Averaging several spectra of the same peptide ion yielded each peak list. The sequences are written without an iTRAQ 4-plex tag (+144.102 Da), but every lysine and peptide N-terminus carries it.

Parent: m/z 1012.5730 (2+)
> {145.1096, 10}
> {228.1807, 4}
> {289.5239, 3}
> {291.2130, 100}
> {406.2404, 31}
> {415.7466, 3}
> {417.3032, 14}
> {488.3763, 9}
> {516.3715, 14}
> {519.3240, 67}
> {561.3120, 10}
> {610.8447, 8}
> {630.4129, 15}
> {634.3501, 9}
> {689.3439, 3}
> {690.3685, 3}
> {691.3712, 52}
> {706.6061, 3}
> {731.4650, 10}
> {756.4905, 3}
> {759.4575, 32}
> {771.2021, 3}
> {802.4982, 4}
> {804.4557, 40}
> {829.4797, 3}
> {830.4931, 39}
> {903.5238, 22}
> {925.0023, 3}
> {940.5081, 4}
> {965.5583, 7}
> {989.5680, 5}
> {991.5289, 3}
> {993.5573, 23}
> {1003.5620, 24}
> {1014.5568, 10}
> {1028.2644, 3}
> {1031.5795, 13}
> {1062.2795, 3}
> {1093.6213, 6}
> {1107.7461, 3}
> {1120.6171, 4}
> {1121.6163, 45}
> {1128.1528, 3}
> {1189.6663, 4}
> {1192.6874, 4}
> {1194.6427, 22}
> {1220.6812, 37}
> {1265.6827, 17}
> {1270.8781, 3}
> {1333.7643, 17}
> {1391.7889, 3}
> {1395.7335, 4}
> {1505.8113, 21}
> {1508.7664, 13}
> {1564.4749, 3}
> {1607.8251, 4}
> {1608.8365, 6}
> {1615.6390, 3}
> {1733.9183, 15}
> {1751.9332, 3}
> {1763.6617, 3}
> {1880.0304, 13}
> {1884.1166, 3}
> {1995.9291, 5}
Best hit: KVNEAYQVLGDIDK
Estimated confidence: near certain
Next best: -
Modifications: only the fixed ones
Calculated monoisotopic mass: 2023.1315 Da
Cleavages seen: 13 of 13
Order not shown by the fragments: none
Assigned peaks: cleaved tag 145.1096; y1 291.2130; y2 406.2404; b1 417.3032; a2 488.3763; b2 516.3715; y3 519.3240; b7++ 561.3120; b8++ 610.8447; b3 630.4129; y4 634.3501; y5 691.3712; a4 731.4650; b4 759.4575; a5 802.4982; y6 804.4557; b5 830.4931; y7 903.5238; a6 965.5583; b6 993.5573; precursor-H2O++ 1003.5620; y8-NH3 1014.5568; y8 1031.5795; a7 1093.6213; b7 1121.6163; a8 1192.6874; y9 1194.6427; b8 1220.6812; y10 1265.6827; b9 1333.7643; b11 1505.8113; y12 1508.7664; y13 1607.8251; y13 isotope 1608.8365; b13 1733.9183

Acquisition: The sample was taken from Plasmodium falciparum. MS/MS fragmentation: HCD.